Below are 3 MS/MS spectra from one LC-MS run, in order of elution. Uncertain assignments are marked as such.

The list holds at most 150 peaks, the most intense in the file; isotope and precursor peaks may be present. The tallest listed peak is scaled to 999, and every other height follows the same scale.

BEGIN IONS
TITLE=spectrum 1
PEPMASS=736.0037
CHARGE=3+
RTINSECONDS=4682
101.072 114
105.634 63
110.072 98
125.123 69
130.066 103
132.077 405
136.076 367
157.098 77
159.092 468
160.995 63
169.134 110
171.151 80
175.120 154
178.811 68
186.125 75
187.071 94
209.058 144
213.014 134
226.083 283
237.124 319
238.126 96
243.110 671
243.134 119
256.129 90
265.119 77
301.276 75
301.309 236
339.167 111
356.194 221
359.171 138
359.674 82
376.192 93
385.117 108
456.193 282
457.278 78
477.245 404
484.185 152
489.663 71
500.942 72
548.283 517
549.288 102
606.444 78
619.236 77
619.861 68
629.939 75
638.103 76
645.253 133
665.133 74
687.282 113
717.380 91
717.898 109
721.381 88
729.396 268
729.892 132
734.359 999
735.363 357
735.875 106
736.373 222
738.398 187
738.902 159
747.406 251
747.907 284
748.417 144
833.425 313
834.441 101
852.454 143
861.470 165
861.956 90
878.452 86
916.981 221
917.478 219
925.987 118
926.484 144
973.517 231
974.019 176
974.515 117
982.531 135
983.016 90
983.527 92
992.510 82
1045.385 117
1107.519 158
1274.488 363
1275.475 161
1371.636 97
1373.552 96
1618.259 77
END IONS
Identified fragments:
m/z 734.359: y6+
m/z 548.283: y5+
m/z 159.092: imm. W
m/z 477.245: y4+
m/z 136.076: imm. Y
m/z 1274.488: b11+
m/z 735.363: y6+ M+1
m/z 833.425: y7+
m/z 456.193: a5+
m/z 736.373: y6+ M+2
m/z 175.120: y1+
m/z 484.185: b5+
m/z 359.171: y3-NH3+
m/z 1045.385: b9+
m/z 101.072: imm. Q
m/z 687.282: b12++
m/z 385.117: b4+
m/z 549.288: y5+ M+1
m/z 110.072: imm. H
m/z 1373.552: b12+
m/z 376.192: y3+
Best candidate: C[Pyro-carbamidomethyl]SGPVC[Carbamidomethyl]THYTQVVWATSNR
Conf.: medium, 70%
Other possibilities: another sequence or form [very low, 30%]

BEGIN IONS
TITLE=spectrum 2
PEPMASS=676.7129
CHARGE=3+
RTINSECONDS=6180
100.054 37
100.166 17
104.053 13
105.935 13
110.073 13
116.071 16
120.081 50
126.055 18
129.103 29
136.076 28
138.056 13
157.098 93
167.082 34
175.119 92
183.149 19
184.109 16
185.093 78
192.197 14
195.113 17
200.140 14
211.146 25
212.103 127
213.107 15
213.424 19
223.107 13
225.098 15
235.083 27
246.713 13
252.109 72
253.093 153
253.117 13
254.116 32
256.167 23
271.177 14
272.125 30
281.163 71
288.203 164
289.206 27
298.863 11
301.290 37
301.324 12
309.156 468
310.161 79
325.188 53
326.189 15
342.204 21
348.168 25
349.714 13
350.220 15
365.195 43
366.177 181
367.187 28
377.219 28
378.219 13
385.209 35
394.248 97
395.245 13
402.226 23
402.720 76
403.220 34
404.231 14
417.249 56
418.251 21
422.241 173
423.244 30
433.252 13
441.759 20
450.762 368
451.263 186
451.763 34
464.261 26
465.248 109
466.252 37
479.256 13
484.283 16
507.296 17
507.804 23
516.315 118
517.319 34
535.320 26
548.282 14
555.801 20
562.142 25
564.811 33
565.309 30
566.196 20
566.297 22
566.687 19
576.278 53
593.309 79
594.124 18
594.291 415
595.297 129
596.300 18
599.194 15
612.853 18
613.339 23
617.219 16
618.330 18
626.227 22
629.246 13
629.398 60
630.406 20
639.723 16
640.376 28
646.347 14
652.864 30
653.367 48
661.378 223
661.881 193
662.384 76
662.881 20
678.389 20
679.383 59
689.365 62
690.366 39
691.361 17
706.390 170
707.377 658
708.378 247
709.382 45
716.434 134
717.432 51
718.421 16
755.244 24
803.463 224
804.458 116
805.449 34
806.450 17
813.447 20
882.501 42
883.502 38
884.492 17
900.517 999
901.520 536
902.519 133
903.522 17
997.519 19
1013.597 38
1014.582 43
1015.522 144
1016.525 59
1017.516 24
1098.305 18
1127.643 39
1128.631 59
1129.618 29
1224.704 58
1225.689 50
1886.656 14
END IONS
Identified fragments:
m/z 900.517: y8+
m/z 707.377: b6+
m/z 901.520: y8+ M+1
m/z 309.156: int. PPN
m/z 594.291: b5+
m/z 450.762: y8++
m/z 708.378: b6+ M+1
m/z 803.463: y7+
m/z 661.378: y12++
m/z 661.881: y12++ M+1
m/z 451.263: y8++ M+1
m/z 366.177: b3+
m/z 422.241: int. IPPN
m/z 288.203: y2+
m/z 253.093: b2+
m/z 1015.522: b9+
m/z 716.434: y6+
m/z 902.519: y8+ M+2
m/z 595.297: b5+ M+1
m/z 212.103: int. PN
m/z 516.315: y4+
m/z 465.248: b4+
m/z 157.098: int. PS-CO
m/z 175.119: y1+
m/z 310.161: int. PPN M+1
m/z 185.093: int. PS
m/z 402.720: b7++
m/z 662.384: y12++ M+2
m/z 689.365: b6-H2O+
m/z 629.398: y5+
m/z 1016.525: b9+ M+1
m/z 679.383: a6+
m/z 1224.704: y11+
m/z 417.249: y3+
m/z 325.188: int. PNL
m/z 576.278: b5-H2O+
m/z 717.432: y6+ M+1
m/z 709.382: b6+ M+2
m/z 882.501: y8-H2O+
m/z 690.366: b6-H2O+ M+1
m/z 1127.643: y10+
m/z 1013.597: y9+
m/z 883.502: y8-H2O+ M+1
m/z 466.252: b4+ M+1
m/z 385.209: int. LPSS
m/z 167.082: int. PS-H2O
m/z 403.220: b7++ M+1
m/z 451.763: y8++ M+2
m/z 517.319: y4+ M+1
m/z 564.811: b10++
m/z 254.116: int. PSS-H2O
m/z 272.125: int. PSS
m/z 565.309: b10++ M+1
m/z 423.244: int. IPPN M+1
m/z 652.864: y12-NH3++
m/z 289.206: y2+ M+1
m/z 235.083: b2-H2O+
m/z 211.146: int. IP
m/z 348.168: b3-H2O+
m/z 613.339: b11++
m/z 566.297: a5+
m/z 418.251: y3+ M+1
m/z 342.204: int. LVE
m/z 555.801: b10-H2O++
m/z 630.406: y5+ M+1
m/z 441.759: y8-H2O++
m/z 662.881: y12++ M+3
m/z 997.519: b9-H2O+
m/z 183.149: int. IP-CO
m/z 596.300: b5+ M+2
m/z 612.853: y11++
m/z 903.522: y8+ M+3
m/z 507.296: y9++
m/z 195.113: int. PP
m/z 184.109: int. PN-CO
m/z 213.107: int. PN M+1
m/z 350.220: int. HLV
m/z 225.098: a2+
m/z 326.189: int. PNL M+1
m/z 271.177: y2-NH3+
m/z 349.714: y6-H2O++
m/z 110.073: imm. H
Best candidate: N[Deamidated]HLVEIPPNLPSSLVELR
Conf.: high, 98%
Residues whose order the peaks leave open: N1-H2

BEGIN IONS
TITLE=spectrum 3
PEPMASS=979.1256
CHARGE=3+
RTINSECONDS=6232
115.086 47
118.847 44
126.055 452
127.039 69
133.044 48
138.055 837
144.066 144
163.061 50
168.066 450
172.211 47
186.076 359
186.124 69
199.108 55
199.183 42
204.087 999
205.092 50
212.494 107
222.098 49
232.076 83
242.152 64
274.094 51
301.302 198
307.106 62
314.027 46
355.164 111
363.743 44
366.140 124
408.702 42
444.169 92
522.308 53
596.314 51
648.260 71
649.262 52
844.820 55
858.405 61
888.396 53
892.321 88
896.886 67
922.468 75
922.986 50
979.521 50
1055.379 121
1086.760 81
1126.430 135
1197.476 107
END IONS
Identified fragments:
m/z 1126.430: y9+
m/z 1055.379: y8+
m/z 1197.476: y10+
m/z 444.169: y3+
m/z 892.321: y7+
m/z 232.076: b2+
m/z 648.260: y5+
m/z 896.886: y15++
m/z 307.106: y2+
m/z 858.405: b8+
m/z 649.262: y5+ M+1
m/z 133.044: imm. C(cam)
Best candidate: AC[Carbamidomethyl]LQNSAIIATPEQLQAAYEDGFHQC[Carbamidomethyl]
Conf.: fairly high, 90%
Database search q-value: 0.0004; Residues whose order the peaks leave open: A1-C2, L3-I8, I9-T11, P12-Q16, E20-D21, G22-F23, Q25-C26

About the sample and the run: This sample is of Homo sapiens origin. The sample: material: articular cartilage; clinical group: normal (Collins grade 0-1); treatment: no treatment; time: 21 days culture; medium: low-glucose phenol red-free DMEM. The sample was digested using trypsin. MS instrument: Q Exactive HF-X | fragmentation: HCD.